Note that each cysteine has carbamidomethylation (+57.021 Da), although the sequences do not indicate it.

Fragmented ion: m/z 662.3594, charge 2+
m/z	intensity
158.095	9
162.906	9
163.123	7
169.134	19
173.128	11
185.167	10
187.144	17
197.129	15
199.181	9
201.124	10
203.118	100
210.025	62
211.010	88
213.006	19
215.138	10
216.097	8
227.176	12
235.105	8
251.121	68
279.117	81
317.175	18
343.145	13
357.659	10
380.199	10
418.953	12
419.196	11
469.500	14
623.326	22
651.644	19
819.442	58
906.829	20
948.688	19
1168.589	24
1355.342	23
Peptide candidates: {"FMILPVGASNFK": "toss-up"}
Peak assignments:
623.326 → y6
819.442 → y8
279.117 → b2
251.121 → a2
216.097 → internal-GAS

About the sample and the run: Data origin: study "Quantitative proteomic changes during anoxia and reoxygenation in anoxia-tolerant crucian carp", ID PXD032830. Sample conditions: organism: Carassius carassius. Digestion was done with trypsin. Measured on Q Exactive.